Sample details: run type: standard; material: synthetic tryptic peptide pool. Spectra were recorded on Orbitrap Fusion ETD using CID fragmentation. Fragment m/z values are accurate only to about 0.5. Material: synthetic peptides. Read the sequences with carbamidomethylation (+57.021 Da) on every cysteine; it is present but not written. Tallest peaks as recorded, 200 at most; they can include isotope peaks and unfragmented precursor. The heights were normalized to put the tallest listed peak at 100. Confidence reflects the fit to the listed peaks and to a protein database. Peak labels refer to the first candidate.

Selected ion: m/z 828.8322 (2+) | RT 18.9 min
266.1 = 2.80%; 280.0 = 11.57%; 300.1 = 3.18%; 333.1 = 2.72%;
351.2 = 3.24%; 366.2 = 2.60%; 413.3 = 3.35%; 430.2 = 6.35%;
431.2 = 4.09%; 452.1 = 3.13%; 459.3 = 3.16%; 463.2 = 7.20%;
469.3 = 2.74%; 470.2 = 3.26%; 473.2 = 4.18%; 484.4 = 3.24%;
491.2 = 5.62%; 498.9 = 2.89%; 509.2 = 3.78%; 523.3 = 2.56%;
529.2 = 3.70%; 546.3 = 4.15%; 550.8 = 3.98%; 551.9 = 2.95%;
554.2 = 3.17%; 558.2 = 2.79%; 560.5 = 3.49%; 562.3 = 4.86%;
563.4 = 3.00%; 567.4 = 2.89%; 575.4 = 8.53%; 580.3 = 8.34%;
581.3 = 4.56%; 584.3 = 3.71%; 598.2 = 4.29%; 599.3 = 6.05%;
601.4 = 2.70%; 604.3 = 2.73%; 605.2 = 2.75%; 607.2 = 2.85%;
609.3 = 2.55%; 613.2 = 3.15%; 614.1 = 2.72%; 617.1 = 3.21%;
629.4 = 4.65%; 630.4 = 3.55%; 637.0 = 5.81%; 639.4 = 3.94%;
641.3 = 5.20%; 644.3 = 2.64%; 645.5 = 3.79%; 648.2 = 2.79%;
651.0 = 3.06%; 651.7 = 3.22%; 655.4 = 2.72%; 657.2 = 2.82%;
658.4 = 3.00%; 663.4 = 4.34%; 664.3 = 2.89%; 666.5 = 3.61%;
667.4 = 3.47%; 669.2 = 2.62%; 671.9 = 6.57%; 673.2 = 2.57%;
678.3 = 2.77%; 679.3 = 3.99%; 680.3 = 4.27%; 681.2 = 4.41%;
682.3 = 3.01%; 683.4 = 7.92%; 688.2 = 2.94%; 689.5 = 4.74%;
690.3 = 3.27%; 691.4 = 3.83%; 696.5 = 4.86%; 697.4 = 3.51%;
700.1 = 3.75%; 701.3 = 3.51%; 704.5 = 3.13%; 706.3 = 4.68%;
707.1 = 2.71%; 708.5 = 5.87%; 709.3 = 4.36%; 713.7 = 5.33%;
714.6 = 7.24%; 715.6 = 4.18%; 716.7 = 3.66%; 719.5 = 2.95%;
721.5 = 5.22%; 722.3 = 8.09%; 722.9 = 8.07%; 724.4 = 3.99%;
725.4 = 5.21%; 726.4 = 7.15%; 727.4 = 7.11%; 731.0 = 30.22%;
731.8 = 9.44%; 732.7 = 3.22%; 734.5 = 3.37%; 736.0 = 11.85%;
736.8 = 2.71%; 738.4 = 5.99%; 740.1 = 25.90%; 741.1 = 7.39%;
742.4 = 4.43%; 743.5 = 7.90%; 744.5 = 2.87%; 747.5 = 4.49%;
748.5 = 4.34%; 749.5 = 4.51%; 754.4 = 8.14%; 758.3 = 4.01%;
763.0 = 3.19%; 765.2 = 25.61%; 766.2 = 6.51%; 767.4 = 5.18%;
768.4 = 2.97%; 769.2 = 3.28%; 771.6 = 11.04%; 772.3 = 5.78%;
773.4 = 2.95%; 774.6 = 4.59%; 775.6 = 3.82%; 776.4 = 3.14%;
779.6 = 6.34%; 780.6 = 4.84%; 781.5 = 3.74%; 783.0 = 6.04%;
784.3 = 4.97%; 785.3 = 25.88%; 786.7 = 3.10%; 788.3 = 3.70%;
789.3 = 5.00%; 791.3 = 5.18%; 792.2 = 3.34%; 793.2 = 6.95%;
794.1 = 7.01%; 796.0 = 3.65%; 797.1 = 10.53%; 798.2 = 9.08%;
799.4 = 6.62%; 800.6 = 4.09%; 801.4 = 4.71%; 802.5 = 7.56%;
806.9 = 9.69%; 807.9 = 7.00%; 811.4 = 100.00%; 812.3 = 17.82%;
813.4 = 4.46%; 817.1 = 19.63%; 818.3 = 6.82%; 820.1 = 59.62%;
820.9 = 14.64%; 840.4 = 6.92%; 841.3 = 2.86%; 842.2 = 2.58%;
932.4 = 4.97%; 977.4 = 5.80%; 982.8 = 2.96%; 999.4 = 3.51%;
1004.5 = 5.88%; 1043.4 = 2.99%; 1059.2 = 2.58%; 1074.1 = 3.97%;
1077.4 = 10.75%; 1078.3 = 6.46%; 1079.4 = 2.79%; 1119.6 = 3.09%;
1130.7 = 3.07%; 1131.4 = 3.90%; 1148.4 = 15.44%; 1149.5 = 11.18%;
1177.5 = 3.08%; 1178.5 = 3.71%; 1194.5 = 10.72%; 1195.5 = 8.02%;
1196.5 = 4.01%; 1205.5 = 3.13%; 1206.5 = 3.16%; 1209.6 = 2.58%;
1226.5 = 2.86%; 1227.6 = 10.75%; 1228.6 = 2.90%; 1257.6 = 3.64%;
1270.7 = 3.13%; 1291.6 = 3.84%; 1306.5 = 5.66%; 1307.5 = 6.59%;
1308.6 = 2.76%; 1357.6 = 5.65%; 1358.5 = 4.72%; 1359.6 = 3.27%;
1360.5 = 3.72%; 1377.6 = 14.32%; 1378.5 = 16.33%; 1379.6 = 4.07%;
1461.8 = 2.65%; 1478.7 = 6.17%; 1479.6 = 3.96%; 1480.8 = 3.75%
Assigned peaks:
  280.0 y2
  351.2 y3
  452.1 y4
  509.2 y5
  580.3 y6
  840.4 y8
  977.4 y9
  1194.5 y11
  1357.6 y12
  300.1 b3
  463.2 b4
  680.3 b6
  817.1 b7
  1077.4 b9
  1148.4 b10
  1205.5 b11
  1306.5 b12
  1377.6 b13
  1478.7 b14
  740.1 b14 2+
  731.0 b14-H2O 2+
  820.1 prec-H2O 2+
  818.3 b7 isotope
  841.3 y8 isotope
  1078.3 b9 isotope
  1149.5 b10 isotope
  1195.5 y11 isotope
  1358.5 y12 isotope
  1479.6 b14 isotope
Assignment: NGQYGCHPYAGTATC, firm, 99%
PTMs: only the fixed ones
Error: +2.5 ppm
Explained intensity: 25%
Bonds covered: 10 of 14
Measured neutral mass: 1655.650 Da
Specificity: one end was not made by the enzyme
Order taken from the database: N1-Q3, G5-C6, P8-Y9